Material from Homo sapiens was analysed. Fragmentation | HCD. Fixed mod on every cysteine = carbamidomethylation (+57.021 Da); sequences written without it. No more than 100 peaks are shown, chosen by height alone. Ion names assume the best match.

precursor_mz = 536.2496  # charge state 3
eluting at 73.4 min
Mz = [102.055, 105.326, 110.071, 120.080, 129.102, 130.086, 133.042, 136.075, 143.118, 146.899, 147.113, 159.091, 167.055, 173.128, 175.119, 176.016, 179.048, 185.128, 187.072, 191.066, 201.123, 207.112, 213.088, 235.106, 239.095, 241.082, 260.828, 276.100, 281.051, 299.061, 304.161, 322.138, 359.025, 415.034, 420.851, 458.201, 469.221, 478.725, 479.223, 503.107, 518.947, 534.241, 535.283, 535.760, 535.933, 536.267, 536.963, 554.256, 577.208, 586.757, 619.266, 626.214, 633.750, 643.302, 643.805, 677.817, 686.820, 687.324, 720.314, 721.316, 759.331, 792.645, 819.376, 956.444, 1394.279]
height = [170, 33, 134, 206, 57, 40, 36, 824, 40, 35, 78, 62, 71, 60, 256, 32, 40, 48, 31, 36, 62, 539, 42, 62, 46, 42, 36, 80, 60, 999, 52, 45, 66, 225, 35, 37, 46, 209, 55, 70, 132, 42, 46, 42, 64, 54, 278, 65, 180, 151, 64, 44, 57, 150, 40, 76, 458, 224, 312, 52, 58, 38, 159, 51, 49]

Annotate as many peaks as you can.
y1 +R (175.12) | y2 +E (304.16) | y5 +GEE (619.27) | y6 +T (720.31) | y7 +V (819.38) | y8 +H (956.44) | y8++ (478.73) | y10++ +SE (586.76) | y11++ +L (643.30) | y12++ +S (686.82) | b2 +AY (235.11) | b3 +S (322.14) | y9-H2O++ (534.24) | y12-H2O++ (677.82) | a2 (207.11) | int(SL-CO) (173.13) | int(GE) (187.07) | int(SL) (201.12) | imm E (102.06) | imm H (110.07) | imm Y (136.08) | y8++ M+1 (479.22) | y11++ M+1 (643.81) | y12++ M+1 (687.32) | y6 M+1 (721.32)

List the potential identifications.
AYSLSEHVTGEEER 99%

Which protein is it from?
Integrin alpha-9 (ITGA9, Q13797), residues 578 to 591.

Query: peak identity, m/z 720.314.
m/z 720.314, ion y6, the last 6 residues (TGEEER), charge 1+.

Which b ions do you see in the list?
b2 and b3.